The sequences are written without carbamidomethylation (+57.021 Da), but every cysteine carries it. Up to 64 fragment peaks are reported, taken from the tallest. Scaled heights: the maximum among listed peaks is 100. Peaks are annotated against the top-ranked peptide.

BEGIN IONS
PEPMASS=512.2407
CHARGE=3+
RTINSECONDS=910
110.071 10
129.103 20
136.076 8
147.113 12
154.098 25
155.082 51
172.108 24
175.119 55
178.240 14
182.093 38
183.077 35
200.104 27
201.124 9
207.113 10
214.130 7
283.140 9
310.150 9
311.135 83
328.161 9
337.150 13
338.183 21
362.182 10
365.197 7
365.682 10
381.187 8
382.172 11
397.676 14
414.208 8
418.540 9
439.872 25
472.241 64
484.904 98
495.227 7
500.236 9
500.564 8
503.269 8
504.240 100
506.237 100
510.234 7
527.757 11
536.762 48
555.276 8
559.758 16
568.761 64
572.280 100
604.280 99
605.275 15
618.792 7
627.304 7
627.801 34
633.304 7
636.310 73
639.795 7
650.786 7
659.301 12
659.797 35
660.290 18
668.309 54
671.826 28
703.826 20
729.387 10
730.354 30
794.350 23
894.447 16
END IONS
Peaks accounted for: 572.280 y10-CH4SO++; 504.240 y8++; 506.237 precursor-H2O+++; 604.280 y10++; 311.135 b3-NH3; 636.310 y11-CH4SO++; 472.241 y8-CH4SO++; 568.761 y9++; 175.119 y1; 668.309 y11++; 536.762 y9-CH4SO++; 182.093 b2-H2O; 659.797 y11-NH3++; 183.077 b2-NH3; 730.354 y6-CH4SO; 671.826 y12-CH4SO++; 200.104 b2; 172.108 a2; 794.350 y6; 703.826 y12++; 559.758 y9-H2O++; 397.676 y6++; 659.301 y11-H2O++; 382.172 b4-NH3; 365.682 y6-CH4SO++; 362.182 b7-H2O++; 310.150 b3-H2O; 328.161 b3; 414.208 AEGR internal; 136.076 Y immonium; 381.187 b4-H2O; 633.304 y5-CH4SO; 510.234 b5-H2O; 214.130 GR internal
Candidate sequences: {"QAQAEGRPPM[Oxidation]YDR": 0.99}
Modifications: oxidation on M10
Elemental formula: C63H99N21O22S
Measured neutral mass: 1533.700 Da
Residues the ladder does not order: G6-R7, P8-D12

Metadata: Sample: Moorella thermoacetica ATCC 39073. Recorded for this sample: strain: ATCC 39073. The proteins had been digested by trypsin. Spectra were recorded on Orbitrap Fusion Lumos using HCD fragmentation.